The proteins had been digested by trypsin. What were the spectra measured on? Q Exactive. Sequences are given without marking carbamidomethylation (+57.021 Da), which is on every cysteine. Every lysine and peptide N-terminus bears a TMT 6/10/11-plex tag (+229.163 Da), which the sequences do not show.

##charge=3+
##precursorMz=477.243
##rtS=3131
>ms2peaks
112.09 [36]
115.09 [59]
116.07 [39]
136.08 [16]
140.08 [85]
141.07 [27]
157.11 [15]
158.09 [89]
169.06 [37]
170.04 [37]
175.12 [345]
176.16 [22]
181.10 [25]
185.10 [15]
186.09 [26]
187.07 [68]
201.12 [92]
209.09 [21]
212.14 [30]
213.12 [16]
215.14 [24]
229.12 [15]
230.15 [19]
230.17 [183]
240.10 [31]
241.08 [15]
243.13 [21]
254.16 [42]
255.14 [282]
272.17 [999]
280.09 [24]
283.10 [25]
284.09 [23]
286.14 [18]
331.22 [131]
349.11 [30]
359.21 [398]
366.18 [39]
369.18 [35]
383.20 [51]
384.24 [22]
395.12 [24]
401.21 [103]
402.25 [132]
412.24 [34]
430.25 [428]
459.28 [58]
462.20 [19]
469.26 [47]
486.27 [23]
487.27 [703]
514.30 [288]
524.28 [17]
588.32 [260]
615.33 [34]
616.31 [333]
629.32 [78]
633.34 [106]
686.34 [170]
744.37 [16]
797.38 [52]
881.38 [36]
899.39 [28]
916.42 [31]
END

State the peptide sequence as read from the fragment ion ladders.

In neutral form, the 3+ precursor at m/z 477.243 has a mass of 1428.707 Da.

y series, read from the C-terminus, starting from water plus a proton (19.018):
y1 175.12: +156.10 = R
y2 272.17: +97.05 = P
y3 401.21: +129.04 = E
y4 514.30: +113.09 = L/I
y5 629.32: +115.02 = D
y6 686.34: +57.02 = G
Subtract the last y ion from the whole peptide (MH+): 743.37 = a stretch of undetermined residues

b ions in order from the N-terminus, measured from a proton (1.007):
b1 359.21: +358.20 = E with the terminal +229.16
b2 430.25: +71.04 = A
b3 487.27: +57.02 = G
b4 616.31: +129.04 = E
b5 744.37: +128.06 = Q
b7 916.42: +172.05 = maybe D + G; order not shown

EAGEQGDIEPR matches; calculated mass 1428.705 Da. Telling L from I takes more than these masses.

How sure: 0.99
Peak annotations: y_2 (272.17); b_3 (487.27); b_2 (430.25); b_1 (359.21); y_1 (175.12); b_4 (616.31); y_4 (514.30); y_2-17 (255.14); a_4 (588.32); whole tag (230.17); y_6 (686.34); a_2 (402.25); a_1 (331.22); y_3 (401.21); DI-28 internal (201.12); y_1-17 (158.09); y_5 (629.32); GE internal (187.07); a_3 (459.28); y_7-17 (797.38); y_3-18 (383.20); b_3-18 (469.26); y_2-18 (254.16); GE-18 internal (169.06); Imm-R-17 (112.09); b_2-18 (412.24); b_7 (916.42); b_7-17 (899.39); QG internal (186.09); IE-28 internal (215.14); IE internal (243.13); GDI internal (286.14); b_5 (744.37); DI internal (229.12); y_1-18 (157.11)